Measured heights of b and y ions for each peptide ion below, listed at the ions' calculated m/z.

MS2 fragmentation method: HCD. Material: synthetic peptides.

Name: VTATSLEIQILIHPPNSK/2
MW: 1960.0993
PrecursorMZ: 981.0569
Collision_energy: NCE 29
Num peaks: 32
201.123 6 b2
234.145 2 y2
272.160 1 b3
373.208 6 b4
445.241 8 y4
460.240 2 b5
542.293 100 y5
573.324 5 b6
679.352 29 y6
694.898 1 y12++
702.367 11 b7
751.440 1 y13++
792.436 11 y7
794.956 3 y14++
815.451 8 b8
845.480 5 y15++
880.999 6 y16++
905.520 24 y8
931.523 3 y17++
943.509 7 b9
1018.604 17 y9
1056.594 9 b10
1146.663 21 y10
1169.678 5 b11
1259.747 22 y11
1282.762 3 b12
1388.790 18 y12
1419.821 12 b13
1501.874 7 y13
1588.906 7 y14
1689.953 2 y15
1760.990 1 y16

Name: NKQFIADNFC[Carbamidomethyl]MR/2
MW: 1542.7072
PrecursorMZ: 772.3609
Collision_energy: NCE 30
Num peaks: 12
175.119 5 y1
243.145 36 b2
371.204 33 b3
518.272 15 b4
613.258 5 y4
715.339 18 y11++
727.301 33 y5
842.328 23 y6
913.365 82 y7
1026.450 64 y8
1173.518 100 y9
1301.577 62 y10

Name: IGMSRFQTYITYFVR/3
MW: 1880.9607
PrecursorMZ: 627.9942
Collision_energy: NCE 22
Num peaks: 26
171.113 10 b2
175.119 2 y1
274.187 2 y2
343.187 8 y5++
399.729 10 y6++
410.710 7 b7++
421.256 15 y3
461.234 12 b8++
481.261 5 y7++
542.766 44 b9++
545.286 2 b5
584.319 42 y4
599.308 28 b10++
649.832 18 b11++
685.367 100 y5
747.399 4 y11++
790.915 20 y12++
798.451 49 y6
820.413 7 b7
856.435 34 y13++
884.946 86 y14++
921.461 14 b8
961.514 14 y7
1062.562 8 y8
1084.524 26 b9
1197.609 6 b10

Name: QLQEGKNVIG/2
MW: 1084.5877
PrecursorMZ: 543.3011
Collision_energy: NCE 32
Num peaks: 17
189.123 100 y2
242.150 76 b2
370.208 34 b3
399.709 15 b7++
422.730 6 y8++
449.243 13 b8++
479.272 6 y9++
499.251 9 b4
530.330 13 y5
556.273 12 b5
587.351 34 y6
684.367 31 b6
716.394 35 y7
798.410 44 b7
844.452 35 y8
897.479 62 b8
957.536 7 y9

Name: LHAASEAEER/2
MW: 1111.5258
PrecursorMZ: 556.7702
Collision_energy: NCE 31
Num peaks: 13
175.119 5 y1
251.150 64 b2
304.162 9 y2
322.187 21 b3
393.224 3 b4
500.228 53 y9++
504.241 5 y4
633.284 3 y5
720.316 14 y6
791.353 32 y7
809.379 2 b8
862.390 100 y8
999.449 1 y9

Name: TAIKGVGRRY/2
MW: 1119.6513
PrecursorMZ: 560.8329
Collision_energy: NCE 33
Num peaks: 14
173.092 71 b2
182.081 34 y1
418.248 51 y7++
470.296 100 b9++
471.293 32 b5
474.791 65 y8++
510.309 37 y9++
551.305 12 y4
570.361 12 b6
650.373 10 y5
707.395 50 y6
783.484 16 b8
835.490 29 y7
948.574 16 y8

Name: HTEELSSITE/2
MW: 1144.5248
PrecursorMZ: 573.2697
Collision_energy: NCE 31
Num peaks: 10
148.060 61 y1
239.114 6 b2
249.108 100 y2
497.199 11 b4
499.743 24 b9++
610.283 15 b5
697.315 12 b6
784.347 31 b7
897.431 24 b8
998.479 7 b9

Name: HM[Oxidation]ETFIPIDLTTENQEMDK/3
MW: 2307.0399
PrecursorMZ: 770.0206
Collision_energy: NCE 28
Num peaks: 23
147.113 8 y1
262.140 7 y2
285.102 2 b2
388.176 2 b6++
393.180 6 y3
436.702 6 b7++
497.711 2 y8++
522.223 3 y4
550.758 2 b9++
607.300 2 b10++
650.281 3 y5
657.824 5 b11++
662.260 21 b5
764.324 17 y6
767.359 11 y13++
775.344 100 b6
893.367 20 y7
985.481 5 b8
994.415 30 y8
1095.462 22 y9
1100.508 18 b9
1208.546 6 y10
1323.573 12 y11

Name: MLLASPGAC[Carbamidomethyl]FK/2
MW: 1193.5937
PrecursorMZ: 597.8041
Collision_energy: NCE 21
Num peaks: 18
147.113 5 y1
245.132 100 b2
294.181 3 y2
340.165 3 y6++
358.216 52 b3
383.681 5 y7++
429.253 28 b4
454.212 3 y3
475.742 26 y9++
516.285 27 b5
532.284 11 y10++
582.270 4 y5
679.323 95 y6
766.355 84 y7
837.392 90 y8
950.476 100 y9
1048.495 2 b10
1063.560 6 y10

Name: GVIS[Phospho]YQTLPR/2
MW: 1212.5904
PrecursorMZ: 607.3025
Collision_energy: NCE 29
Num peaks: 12
157.097 27 b2
175.119 13 y1
270.181 10 b3
272.172 100 y2
385.256 28 y3
437.180 2 b4
486.303 59 y4
529.258 6 y8++
614.362 75 y5
777.425 43 y6
944.424 57 y7
1057.508 3 y8

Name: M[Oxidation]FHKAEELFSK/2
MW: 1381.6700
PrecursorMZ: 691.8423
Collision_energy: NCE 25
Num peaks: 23
147.113 23 y1
234.145 64 y2
295.111 11 b2
381.213 30 y3
432.170 30 b3
494.297 28 y4
501.739 11 b8++
544.790 100 y9++
560.265 23 b4
575.273 15 b9++
618.325 6 y10++
618.790 23 b10++
623.340 13 y5
631.302 11 b5
752.383 13 y6
760.345 9 b6
823.420 40 y7
889.387 19 b7
951.515 40 y8
1002.471 23 b8
1088.573 26 y9
1149.540 36 b9
1236.572 13 b10

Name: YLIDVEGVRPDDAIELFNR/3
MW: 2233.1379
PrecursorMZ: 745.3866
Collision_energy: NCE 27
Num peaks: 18
277.155 40 b2
390.239 3 b3
436.230 1 y3
505.266 5 b4
549.314 3 y4
604.334 2 b5
673.347 5 y11++
678.357 4 y5
722.881 2 y12++
751.392 21 y13++
815.913 33 y14++
862.478 4 y7
865.447 23 y15++
922.961 64 y16++
977.505 2 y8
979.503 100 y17++
1036.045 9 y18++
1189.585 2 y10